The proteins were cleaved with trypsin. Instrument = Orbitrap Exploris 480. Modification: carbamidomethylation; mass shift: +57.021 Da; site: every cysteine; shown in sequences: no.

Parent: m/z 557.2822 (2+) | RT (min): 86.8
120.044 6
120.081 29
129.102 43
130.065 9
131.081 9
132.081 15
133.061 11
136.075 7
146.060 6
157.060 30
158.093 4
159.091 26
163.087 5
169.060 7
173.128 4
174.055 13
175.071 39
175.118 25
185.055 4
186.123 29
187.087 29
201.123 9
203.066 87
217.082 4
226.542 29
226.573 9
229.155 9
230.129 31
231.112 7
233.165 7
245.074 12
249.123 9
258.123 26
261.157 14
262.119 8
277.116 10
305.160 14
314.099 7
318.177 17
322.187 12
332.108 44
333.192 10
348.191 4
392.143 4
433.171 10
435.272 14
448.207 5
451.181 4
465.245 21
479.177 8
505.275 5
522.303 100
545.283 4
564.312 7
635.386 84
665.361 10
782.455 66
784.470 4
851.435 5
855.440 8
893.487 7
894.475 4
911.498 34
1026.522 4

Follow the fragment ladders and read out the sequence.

The precursor's neutral mass is 1112.550 Da, given m/z 557.2822 and charge 2+.

We read the y series from the C-terminus, starting from water plus a proton (19.018):
y1 175.118: +156.100 = R
y2 322.187: +147.069 = F
y3 435.272: +113.085 = L/I
y4 522.303: +87.031 = S
y5 635.386: +113.083 = L/I
y6 782.455: +147.069 = F
y7 911.498: +129.043 = E
y8 1026.522: +115.024 = D
From the last y ion to the intact peptide (MH+): 87.04 = S

From the N-terminus, the b series, with one proton (1.007) as its origin:
b2 203.066: +202.059 = a mass that would fit A + M, or D + S
b3 332.108: +129.042 = E
b4 479.177: +147.069 = F

With a calculated mass of 1112.550 Da, SDEFISLFR is the matched peptide. Caveat: nothing in these steps tells L from I.

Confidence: 0.99
Ions assigned:
ion	m/z
y1	175.118
y2	322.187
y3	435.272
y4	522.303
y5	635.386
y6	782.455
y7	911.498
y8	1026.522
b2	203.066
b3	332.108
b4	479.177
y1-17	158.093
y2-17	305.160
y4-17	505.275
y7-18	893.487
y7-17	894.475
b2-18	185.055
b3-18	314.099
a2	175.071
a4	451.181
internal IS-28	173.128
internal IS	201.123
internal DE-28	217.082
internal DE	245.074
internal EF-28	249.123
internal EF	277.116
internal FIS	348.191
internal DEF	392.143
imm F	120.081